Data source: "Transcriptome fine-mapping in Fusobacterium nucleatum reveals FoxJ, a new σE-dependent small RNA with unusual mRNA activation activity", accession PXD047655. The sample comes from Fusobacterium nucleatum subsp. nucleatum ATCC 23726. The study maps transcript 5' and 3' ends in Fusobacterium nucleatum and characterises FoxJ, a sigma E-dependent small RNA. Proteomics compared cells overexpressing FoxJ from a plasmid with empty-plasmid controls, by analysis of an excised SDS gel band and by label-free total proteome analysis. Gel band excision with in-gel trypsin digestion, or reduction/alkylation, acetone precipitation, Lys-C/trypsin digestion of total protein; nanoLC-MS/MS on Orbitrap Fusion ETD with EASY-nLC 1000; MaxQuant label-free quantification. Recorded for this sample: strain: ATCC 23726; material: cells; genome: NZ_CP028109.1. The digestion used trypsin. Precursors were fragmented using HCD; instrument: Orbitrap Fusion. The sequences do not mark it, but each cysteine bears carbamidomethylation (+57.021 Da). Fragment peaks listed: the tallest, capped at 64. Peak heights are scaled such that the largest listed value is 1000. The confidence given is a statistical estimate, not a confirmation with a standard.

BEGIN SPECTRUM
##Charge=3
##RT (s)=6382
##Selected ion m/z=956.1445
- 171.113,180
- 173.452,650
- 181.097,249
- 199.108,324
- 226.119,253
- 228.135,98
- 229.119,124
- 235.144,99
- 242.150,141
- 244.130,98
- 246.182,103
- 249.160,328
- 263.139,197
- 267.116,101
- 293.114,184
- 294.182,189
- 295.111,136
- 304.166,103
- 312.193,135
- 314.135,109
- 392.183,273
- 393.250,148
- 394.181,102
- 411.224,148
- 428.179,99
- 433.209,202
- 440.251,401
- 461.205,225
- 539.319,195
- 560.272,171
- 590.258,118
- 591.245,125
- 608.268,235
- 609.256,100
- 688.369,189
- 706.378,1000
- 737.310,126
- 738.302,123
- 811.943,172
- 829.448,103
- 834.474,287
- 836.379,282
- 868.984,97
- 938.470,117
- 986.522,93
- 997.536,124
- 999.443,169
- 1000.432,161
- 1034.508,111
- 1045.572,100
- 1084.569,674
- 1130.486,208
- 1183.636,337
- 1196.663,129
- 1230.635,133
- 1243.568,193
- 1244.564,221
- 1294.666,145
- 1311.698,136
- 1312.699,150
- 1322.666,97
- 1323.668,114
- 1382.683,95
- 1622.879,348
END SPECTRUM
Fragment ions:
m/z 246.182: y2
m/z 393.250: y3
m/z 706.378: y6
m/z 834.474: y7
m/z 997.536: y8
m/z 1084.569: y9
m/z 1183.636: y10
m/z 1311.698: y11
m/z 1622.879: y14
m/z 811.943: y14++
m/z 608.268: b5
m/z 737.310: b6
m/z 836.379: b7
m/z 999.443: b8
m/z 1130.486: b9
m/z 1243.568: b10
m/z 688.369: y6-H2O
m/z 1294.666: y11-NH3
m/z 428.179: b4-NH3
m/z 590.258: b5-H2O
m/z 591.245: b5-NH3
m/z 171.113: int. PT-CO
m/z 181.097: int. PT-H2O
m/z 199.108: int. PT
m/z 228.135: int. QV
m/z 229.119: int. EV
m/z 235.144: int. VY-CO
m/z 242.150: int. LQ
m/z 263.139: int. VY
m/z 267.116: int. YM-CO
m/z 293.114: int. YE
m/z 294.182: int. LPT-H2O
m/z 295.111: int. YM
m/z 312.193: int. LPT
m/z 314.135: int. PTD
m/z 392.183: int. YEV
m/z 394.181: int. VYM
m/z 440.251: int. PTLQ
m/z 461.205: int. PTDF
m/z 539.319: int. PTLQV
m/z 560.272: int. PTDFV
m/z 1244.564: b10 isotope
m/z 1312.699: y11 isotope
Likeliest peptide: DSNKYEVYMLPTLQVSYKPTDFVK with an M+1 precursor
Conf.: low, 60%